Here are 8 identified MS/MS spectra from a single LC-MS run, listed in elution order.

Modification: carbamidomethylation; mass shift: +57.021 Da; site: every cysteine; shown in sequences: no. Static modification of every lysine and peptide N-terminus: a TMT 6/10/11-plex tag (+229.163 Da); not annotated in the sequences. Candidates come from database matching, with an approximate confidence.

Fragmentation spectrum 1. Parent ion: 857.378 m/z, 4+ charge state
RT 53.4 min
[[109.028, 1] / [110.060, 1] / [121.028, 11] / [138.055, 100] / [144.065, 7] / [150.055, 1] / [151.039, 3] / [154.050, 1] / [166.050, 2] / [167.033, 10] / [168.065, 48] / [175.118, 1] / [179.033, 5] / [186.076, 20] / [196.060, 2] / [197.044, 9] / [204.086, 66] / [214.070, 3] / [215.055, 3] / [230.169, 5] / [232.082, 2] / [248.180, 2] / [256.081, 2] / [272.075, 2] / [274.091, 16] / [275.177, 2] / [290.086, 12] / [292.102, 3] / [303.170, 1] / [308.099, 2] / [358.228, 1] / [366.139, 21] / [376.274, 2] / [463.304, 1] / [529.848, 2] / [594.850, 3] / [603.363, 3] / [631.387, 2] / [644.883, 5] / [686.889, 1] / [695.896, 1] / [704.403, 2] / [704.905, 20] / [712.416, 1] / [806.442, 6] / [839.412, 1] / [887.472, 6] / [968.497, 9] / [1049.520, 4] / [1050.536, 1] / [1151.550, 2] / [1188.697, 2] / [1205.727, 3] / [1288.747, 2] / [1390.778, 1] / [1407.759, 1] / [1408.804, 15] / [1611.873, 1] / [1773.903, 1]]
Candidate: QN(HexNAc4Hex5NeuAc1NeuGc1)GTLSK
Probability correct: 90%
Elemental formula: C130[13C]8H230N18[15N]2O78
Peak assignments: 138.055: oxonium HexNAc fragment, 144.065: oxonium HexNAc fragment, 168.065: oxonium HexNAc-2H2O, 186.076: oxonium HexNAc-H2O, 204.086: oxonium HexNAc, 230.169: whole tag, 274.091: oxonium NeuAc-H2O, 290.086: oxonium NeuGc-H2O, 292.102: oxonium NeuAc, 308.099: oxonium NeuGc, 358.228: b1, 366.139: oxonium HexHexNAc, 376.274: y1, 463.304: y2, 603.363: Y0²⁺, 704.905: Y1²⁺, 806.442: Y2²⁺, 887.472: Y3²⁺, 968.497: Y4²⁺, 1049.520: Y5²⁺, 1205.727: Y0, 1408.804: Y1, 1611.873: Y2, 1773.903: Y3

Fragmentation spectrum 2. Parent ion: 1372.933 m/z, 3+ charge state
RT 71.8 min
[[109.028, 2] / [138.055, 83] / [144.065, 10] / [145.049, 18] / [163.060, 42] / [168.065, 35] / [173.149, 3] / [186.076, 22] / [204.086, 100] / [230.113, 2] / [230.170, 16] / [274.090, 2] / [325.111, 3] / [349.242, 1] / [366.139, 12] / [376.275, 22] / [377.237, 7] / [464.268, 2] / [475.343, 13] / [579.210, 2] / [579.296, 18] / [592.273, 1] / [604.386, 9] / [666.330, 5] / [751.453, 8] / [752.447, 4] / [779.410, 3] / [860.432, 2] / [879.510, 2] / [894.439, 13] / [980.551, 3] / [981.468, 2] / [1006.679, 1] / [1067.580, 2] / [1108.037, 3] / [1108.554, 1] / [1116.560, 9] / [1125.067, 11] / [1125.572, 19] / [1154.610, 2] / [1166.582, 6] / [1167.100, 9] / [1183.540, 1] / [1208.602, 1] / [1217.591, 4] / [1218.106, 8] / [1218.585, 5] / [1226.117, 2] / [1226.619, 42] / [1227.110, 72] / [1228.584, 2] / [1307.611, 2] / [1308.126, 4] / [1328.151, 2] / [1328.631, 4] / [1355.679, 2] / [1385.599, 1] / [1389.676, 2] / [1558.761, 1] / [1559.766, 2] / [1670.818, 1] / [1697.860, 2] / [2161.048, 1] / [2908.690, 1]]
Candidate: FSDSLDSNSSTQFEVK with an N-glycan of about 1867 Da, composition not settled, taking the precursor as the M+1 isotope peak
Probability correct: 90%
Peak assignments: 138.055: oxonium HexNAc fragment, 144.065: oxonium HexNAc fragment, 168.065: oxonium HexNAc-2H2O, 186.076: oxonium HexNAc-H2O, 204.086: oxonium HexNAc, 230.113: int TQ, 230.170: whole tag, 349.242: a1, 366.139: oxonium HexHexNAc, 376.275: y1, 377.237: b1, 464.268: b2, 475.343: y2, 579.296: b3, 604.386: y3, 666.330: b4, 751.453: y4, 779.410: b5, 879.510: y5, 894.439: b6, 980.551: y6, 981.468: b7, 1067.580: y7, 1125.067: Y0²⁺, 1125.572: Y0²⁺ isotope, 1154.610: y8, 1328.151: Y2²⁺

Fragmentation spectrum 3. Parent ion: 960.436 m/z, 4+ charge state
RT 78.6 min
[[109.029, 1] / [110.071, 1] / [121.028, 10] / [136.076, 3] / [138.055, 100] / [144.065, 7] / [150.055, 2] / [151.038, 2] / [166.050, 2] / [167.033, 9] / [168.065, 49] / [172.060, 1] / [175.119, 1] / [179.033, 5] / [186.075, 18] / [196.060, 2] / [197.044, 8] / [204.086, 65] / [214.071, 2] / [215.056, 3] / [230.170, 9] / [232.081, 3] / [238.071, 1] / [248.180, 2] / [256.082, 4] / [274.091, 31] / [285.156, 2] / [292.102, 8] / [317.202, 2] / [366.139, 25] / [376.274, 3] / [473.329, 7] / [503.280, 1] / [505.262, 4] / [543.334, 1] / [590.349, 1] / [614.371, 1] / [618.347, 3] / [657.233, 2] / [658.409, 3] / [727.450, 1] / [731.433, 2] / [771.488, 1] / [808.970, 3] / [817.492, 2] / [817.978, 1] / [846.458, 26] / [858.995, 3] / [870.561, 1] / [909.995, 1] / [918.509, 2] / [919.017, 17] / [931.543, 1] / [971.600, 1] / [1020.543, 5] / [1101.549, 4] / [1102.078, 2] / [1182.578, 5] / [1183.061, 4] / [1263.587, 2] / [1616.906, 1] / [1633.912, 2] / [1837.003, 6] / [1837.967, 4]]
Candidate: LAEALTTSQN(HexNAc4Hex5NeuAc2)K
Probability correct: 90%
Elemental formula: C149[13C]8H262N22[15N]2O84
Peak assignments: 138.055: oxonium HexNAc fragment, 144.065: oxonium HexNAc fragment, 168.065: oxonium HexNAc-2H2O, 186.075: oxonium HexNAc-H2O, 204.086: oxonium HexNAc, 230.170: whole tag, 274.091: oxonium NeuAc-H2O, 292.102: oxonium NeuAc, 366.139: oxonium HexHexNAc, 376.274: y1, 543.334: b3, 614.371: b4, 657.233: oxonium HexHexNAcNeuAc, 727.450: b5, 817.492: Y0²⁺, 919.017: Y1²⁺, 1020.543: Y2²⁺, 1837.003: Y1

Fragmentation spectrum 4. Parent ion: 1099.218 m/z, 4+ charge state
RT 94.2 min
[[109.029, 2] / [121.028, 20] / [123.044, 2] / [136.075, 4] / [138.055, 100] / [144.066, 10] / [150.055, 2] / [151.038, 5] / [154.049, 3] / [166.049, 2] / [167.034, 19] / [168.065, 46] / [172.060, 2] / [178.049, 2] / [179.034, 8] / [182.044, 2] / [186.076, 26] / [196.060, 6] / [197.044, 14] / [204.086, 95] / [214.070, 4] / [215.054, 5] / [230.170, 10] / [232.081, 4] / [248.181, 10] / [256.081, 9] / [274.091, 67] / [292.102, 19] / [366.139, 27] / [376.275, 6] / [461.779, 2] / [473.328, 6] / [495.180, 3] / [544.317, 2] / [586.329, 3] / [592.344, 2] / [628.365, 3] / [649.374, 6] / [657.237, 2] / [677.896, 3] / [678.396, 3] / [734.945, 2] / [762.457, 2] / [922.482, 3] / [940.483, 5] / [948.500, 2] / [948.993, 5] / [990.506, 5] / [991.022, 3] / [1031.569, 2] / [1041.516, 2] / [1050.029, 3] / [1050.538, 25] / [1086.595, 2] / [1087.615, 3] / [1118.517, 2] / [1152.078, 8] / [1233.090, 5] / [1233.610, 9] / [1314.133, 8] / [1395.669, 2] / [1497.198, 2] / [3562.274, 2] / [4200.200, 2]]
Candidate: N(HexNAc4Hex5NeuAc3)SSLCALCIGSEK isolated at M+1
Probability correct: 90%
Elemental formula: C168[13C]8H292N26[15N]2O95S2
Peak assignments: 138.055: oxonium HexNAc fragment, 144.066: oxonium HexNAc fragment, 168.065: oxonium HexNAc-2H2O, 186.076: oxonium HexNAc-H2O, 204.086: oxonium HexNAc, 230.170: whole tag, 274.091: oxonium NeuAc-H2O, 292.102: oxonium NeuAc, 366.139: oxonium HexHexNAc, 376.275: y1, 592.344: y3, 649.374: y4, 657.237: oxonium HexHexNAcNeuAc, 762.457: y5, 922.482: y6, 948.993: Y0²⁺, 1050.538: Y1²⁺, 1118.517: b8-NH3, 1152.078: Y2²⁺, 1233.090: Y3²⁺, 1314.133: Y4²⁺

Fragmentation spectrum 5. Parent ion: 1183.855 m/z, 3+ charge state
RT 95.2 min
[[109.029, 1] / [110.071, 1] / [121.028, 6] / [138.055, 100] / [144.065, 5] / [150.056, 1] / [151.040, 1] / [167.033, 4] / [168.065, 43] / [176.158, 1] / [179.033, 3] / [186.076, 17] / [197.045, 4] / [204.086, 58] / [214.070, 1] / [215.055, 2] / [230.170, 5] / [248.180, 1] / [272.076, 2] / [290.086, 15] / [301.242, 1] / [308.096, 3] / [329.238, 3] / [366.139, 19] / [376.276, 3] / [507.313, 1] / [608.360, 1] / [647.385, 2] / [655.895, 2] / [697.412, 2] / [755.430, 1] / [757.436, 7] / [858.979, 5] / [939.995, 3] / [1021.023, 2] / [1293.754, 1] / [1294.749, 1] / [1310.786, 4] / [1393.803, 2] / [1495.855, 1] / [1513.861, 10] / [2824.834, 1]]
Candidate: VLN(HexNAc4Hex5NeuGc2)FTMK isolated at M+2
Probability correct: 90%
Elemental formula: C139[13C]8H241N17[15N]2O77S
Peak assignments: 138.055: oxonium HexNAc fragment, 144.065: oxonium HexNAc fragment, 168.065: oxonium HexNAc-2H2O, 186.076: oxonium HexNAc-H2O, 204.086: oxonium HexNAc, 230.170: whole tag, 290.086: oxonium NeuGc-H2O, 301.242: a1, 308.096: oxonium NeuGc, 329.238: b1, 366.139: oxonium HexHexNAc, 376.276: y1, 507.313: y2, 608.360: y3, 655.895: Y0²⁺, 755.430: y4, 757.436: Y1²⁺, 858.979: Y2²⁺, 939.995: Y3²⁺, 1021.023: Y4²⁺, 1310.786: Y0, 1513.861: Y1

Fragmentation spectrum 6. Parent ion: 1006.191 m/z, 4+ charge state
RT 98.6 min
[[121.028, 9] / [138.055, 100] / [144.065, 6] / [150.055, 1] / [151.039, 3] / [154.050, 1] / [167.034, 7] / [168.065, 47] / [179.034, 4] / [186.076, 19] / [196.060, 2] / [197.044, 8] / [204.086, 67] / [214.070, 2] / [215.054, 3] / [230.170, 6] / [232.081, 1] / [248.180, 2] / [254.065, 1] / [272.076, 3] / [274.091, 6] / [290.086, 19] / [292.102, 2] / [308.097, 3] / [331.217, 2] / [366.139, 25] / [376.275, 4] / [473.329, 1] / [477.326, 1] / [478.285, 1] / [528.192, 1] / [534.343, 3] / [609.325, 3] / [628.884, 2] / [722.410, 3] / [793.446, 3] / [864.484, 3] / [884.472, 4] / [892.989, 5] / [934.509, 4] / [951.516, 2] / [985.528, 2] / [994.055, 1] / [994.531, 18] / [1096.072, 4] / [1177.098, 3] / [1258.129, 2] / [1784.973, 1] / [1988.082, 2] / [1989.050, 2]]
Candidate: TFMLAASWNGTK with an N-glycan of about 2237 Da, composition not settled
Probability correct: 90%
Peak assignments: 138.055: oxonium HexNAc fragment, 144.065: oxonium HexNAc fragment, 168.065: oxonium HexNAc-2H2O, 186.076: oxonium HexNAc-H2O, 204.086: oxonium HexNAc, 230.170: whole tag, 290.086: oxonium NeuGc-H2O, 308.097: oxonium NeuGc, 331.217: b1, 366.139: oxonium HexHexNAc, 376.275: y1, 477.326: y2, 478.285: b2, 528.192: oxonium Hex2HexNAc, 534.343: y3, 609.325: b3, 722.410: b4, 793.446: b5, 864.484: b6, 892.989: Y0²⁺, 951.516: b7, 994.531: Y1²⁺, 1096.072: Y2²⁺, 1177.098: Y3²⁺, 1258.129: Y4²⁺, 1784.973: Y0

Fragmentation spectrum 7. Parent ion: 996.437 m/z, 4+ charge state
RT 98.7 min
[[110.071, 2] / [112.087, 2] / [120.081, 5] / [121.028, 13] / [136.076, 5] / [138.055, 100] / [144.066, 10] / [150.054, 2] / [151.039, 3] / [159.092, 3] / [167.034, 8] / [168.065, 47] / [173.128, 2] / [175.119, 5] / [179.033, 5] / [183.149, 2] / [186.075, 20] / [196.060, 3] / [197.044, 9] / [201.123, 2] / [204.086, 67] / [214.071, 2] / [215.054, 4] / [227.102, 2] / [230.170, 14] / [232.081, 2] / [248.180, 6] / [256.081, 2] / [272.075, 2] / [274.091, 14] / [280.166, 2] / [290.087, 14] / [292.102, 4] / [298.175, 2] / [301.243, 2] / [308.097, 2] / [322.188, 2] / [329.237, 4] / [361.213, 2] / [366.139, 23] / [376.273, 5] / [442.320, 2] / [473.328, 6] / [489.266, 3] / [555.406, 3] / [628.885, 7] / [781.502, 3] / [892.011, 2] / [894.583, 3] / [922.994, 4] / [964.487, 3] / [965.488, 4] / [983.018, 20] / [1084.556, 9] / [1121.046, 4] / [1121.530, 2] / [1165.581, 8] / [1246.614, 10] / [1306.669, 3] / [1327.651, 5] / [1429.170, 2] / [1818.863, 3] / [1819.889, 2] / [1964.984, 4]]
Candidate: VCPFAGILEN(HexNAc4Hex5NeuAc1NeuGc1)GTVR
Probability correct: 90%
Elemental formula: C159[13C]4H265N26[15N]O84S
Peak assignments: 112.087: imm R-NH3, 120.081: imm F, 138.055: oxonium HexNAc fragment, 144.066: oxonium HexNAc fragment, 168.065: oxonium HexNAc-2H2O, 173.128: int TV-CO, 175.119: y1, 186.075: oxonium HexNAc-H2O, 201.123: int TV, 204.086: oxonium HexNAc, 230.170: whole tag, 274.091: oxonium NeuAc-H2O, 290.087: oxonium NeuGc-H2O, 292.102: oxonium NeuAc, 301.243: a1, 308.097: oxonium NeuGc, 329.237: b1, 366.139: oxonium HexHexNAc, 489.266: b2, 983.018: Y1²⁺, 1084.556: Y2²⁺, 1165.581: Y3²⁺, 1246.614: Y4²⁺, 1327.651: Y5²⁺

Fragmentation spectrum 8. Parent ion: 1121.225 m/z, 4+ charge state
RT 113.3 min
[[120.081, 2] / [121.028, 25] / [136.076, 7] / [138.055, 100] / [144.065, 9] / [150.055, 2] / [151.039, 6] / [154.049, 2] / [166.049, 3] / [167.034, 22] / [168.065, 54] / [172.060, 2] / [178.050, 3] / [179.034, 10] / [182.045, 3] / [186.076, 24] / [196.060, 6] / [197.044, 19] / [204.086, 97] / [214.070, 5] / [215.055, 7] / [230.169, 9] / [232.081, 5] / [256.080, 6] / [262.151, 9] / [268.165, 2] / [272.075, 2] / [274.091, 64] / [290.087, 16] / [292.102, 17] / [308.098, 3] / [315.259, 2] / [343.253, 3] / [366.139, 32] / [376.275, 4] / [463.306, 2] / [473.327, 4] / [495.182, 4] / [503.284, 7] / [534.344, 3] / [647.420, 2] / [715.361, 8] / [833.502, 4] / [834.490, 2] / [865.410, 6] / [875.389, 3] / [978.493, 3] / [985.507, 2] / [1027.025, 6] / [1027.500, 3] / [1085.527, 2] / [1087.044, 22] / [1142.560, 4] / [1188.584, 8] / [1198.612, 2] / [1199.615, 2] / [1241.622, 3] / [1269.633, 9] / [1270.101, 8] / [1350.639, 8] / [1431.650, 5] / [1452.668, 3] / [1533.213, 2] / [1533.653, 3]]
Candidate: LCPDCPLLAPLN(HexNAc4Hex5NeuAc2NeuGc1)DSR
Probability correct: 90%
Elemental formula: C176[13C]4H294N29[15N]O96S2
Peak assignments: 138.055: oxonium HexNAc fragment, 144.065: oxonium HexNAc fragment, 168.065: oxonium HexNAc-2H2O, 186.076: oxonium HexNAc-H2O, 204.086: oxonium HexNAc, 230.169: whole tag, 262.151: y2, 274.091: oxonium NeuAc-H2O, 290.087: oxonium NeuGc-H2O, 292.102: oxonium NeuAc, 308.098: oxonium NeuGc, 315.259: a1, 343.253: b1, 366.139: oxonium HexHexNAc, 503.284: b2, 715.361: b4, 875.389: b5, 985.507: Y0²⁺, 1085.527: b7, 1087.044: Y1²⁺, 1188.584: Y2²⁺, 1198.612: b8, 1199.615: b8 isotope, 1269.633: b9, 1350.639: Y4²⁺, 1431.650: Y5²⁺

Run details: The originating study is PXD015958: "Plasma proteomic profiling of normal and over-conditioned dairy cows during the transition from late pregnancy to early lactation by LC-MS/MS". Species of origin: Bos taurus. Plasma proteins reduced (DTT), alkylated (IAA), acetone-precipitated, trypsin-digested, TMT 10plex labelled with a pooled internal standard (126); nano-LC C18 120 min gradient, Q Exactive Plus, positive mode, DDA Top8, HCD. Protein cleavage by trypsin. Acquisition instrument: Q Exactive Plus.